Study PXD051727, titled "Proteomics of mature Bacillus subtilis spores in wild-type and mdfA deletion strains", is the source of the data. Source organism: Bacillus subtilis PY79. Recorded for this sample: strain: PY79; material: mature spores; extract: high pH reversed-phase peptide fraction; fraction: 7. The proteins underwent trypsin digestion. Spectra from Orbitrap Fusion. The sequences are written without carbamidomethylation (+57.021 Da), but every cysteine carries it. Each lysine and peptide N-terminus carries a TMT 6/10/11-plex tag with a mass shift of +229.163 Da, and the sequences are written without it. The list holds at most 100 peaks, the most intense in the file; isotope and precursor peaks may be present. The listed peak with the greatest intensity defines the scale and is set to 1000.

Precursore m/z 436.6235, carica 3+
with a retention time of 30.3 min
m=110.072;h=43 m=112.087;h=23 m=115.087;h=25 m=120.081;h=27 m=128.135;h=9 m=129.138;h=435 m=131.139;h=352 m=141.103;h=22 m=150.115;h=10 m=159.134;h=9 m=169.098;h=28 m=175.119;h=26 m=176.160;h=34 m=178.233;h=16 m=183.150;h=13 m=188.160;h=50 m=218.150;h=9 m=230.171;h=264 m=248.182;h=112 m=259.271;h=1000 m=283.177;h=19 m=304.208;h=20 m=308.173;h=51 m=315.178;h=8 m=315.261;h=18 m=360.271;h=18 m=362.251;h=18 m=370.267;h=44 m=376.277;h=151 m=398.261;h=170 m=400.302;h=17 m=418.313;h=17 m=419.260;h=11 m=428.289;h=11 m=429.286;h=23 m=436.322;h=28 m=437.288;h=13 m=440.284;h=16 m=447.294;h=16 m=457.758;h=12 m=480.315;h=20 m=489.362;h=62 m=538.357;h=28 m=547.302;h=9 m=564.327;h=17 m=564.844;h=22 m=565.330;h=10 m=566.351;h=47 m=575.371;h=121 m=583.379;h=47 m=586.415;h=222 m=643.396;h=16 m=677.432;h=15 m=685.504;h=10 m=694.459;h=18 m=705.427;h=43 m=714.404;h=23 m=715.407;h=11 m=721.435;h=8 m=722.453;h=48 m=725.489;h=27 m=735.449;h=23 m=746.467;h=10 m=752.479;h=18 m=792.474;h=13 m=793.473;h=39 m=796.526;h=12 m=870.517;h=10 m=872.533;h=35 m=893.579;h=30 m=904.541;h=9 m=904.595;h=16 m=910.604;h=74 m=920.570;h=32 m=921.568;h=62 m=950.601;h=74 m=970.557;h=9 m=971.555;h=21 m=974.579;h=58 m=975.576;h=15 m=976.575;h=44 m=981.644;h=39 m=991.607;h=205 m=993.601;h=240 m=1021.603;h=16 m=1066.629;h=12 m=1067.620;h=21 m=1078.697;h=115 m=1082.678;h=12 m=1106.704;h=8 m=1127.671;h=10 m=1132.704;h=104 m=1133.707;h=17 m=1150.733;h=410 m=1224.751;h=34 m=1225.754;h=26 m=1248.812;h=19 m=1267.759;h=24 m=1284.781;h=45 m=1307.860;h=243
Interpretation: PAPARPLK - 99%
Theoretical neutral mass: 1306.8491 Da
Matched intensity: 38%
Cleavages seen: 6 of 7
From protein: Ribokinase (rbsK, P36945)
Protein positions: 163-170
Taxon: Bacillus subtilis
Neutral mass: 1306.849 Da
Fragment matches: 376.28 y1, 489.36 y2, 586.42 y3, 910.60 y6, 304.21 y6³⁺, 981.64 y7, 398.26 b2, 566.35 b4, 722.45 b5, 725.49 y4-NH3, 796.53 y5-NH3, 893.58 y6-NH3, 447.29 y6-NH3²⁺, 705.43 b5-NH3, 370.27 a2, 538.36 a4, 694.46 a5, 1307.86 prec, 112.09 R-NH3 immonium, 230.17 cleaved tag, 128.14 tag reporter, 129.14 tag reporter, 131.14 tag reporter